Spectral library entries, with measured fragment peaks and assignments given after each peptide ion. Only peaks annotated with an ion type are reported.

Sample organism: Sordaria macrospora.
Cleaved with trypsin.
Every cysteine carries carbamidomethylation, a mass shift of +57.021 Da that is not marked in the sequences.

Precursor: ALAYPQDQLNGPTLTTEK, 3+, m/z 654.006
136.075  31 [Imm-Y]
147.113  10 [y1]
157.134  76 [a2]
185.128  100 [b2]
199.107  3 [PT internal]
226.119  33 [PQ internal]
244.092  11 [QD internal]
256.166  90 [b3]
258.146  7 [y2-H2O]
276.155  8 [y2]
341.145  47 [PQD internal]
372.151  3 [QDQ internal]
377.202  16 [y3]
391.234  19 [a4]
395.222  23 [y7²⁺]
419.228  10 [b4]
469.204  46 [PQDQ internal]
478.250  52 [y4]
582.287  17 [PQDQL internal]
591.335  25 [y5]
644.341  4 [b6]
692.382  21 [y6]
696.333  18 [PQDQLN internal]
759.359  3 [b7]
762.387  21 [y14-H2O²⁺]
762.879  17 [y14-NH3²⁺]
771.390  33 [y14²⁺]
789.434  57 [y7]
846.456  84 [y8]
887.423  17 [b8]
942.492  5 [y9-H2O]
943.476  26 [y9-NH3]
960.497  79 [y9]
1073.578  25 [y10]
1184.609  8 [y11-NH3]
1201.632  6 [y11]
1316.665  24 [y12]
Match confidence: confident, 99%

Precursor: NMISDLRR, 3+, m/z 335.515
86.097  45 [Imm-L/I]
87.056  13 [a1]
88.040  10 [Imm-D]
104.053  10 [Imm-M]
112.087  6 [Imm-R-NH3]
175.119  37 [y1]
214.142  3 [y3-NH3²⁺]
218.096  16 [a2]
222.656  100 [y3²⁺]
229.064  6 [b2-NH3]
246.091  4 [b2]
270.192  2 [LR internal]
280.169  5 [y4²⁺]
314.193  3 [y2-NH3]
323.685  42 [y5²⁺]
380.227  56 [y6²⁺]
385.220  4 [DLR internal]
427.277  4 [y3-NH3]
444.305  2 [y3]
445.748  8 [y7²⁺]
542.302  7 [y4-NH3]
628.351  3 [y5-H2O]
629.334  11 [y5-NH3]
646.359  4 [y5]
Match confidence: confident, 99%

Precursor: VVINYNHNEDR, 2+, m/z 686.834
110.071  12 [Imm-H]
112.087  2 [Imm-R-NH3]
136.076  5 [Imm-Y]
171.149  79 [a2]
175.119  35 [y1]
199.144  83 [b2]
228.134  19 [IN internal]
250.118  3 [NY-CO internal]
278.114  4 [NY internal]
290.145  21 [y2]
312.228  5 [b3]
327.202  4 [VIN internal]
419.189  4 [y3]
426.272  4 [b4]
474.201  3 [y7²⁺]
522.714  5 [y8-NH3²⁺]
531.222  14 [y8²⁺]
533.232  28 [y4]
579.249  10 [y9-NH3²⁺]
587.764  25 [y9²⁺]
637.306  3 [y10²⁺]
653.266  3 [y5-NH3]
670.293  39 [y5]
678.320  5 [p-NH3²⁺]
767.314  4 [y6-NH3]
784.336  53 [y6]
930.366  5 [y7-NH3]
947.395  58 [y7]
1044.406  15 [y8-NH3]
1061.440  100 [y8]
1157.493  15 [y9-NH3]
1174.518  79 [y9]
Match confidence: confident, 99%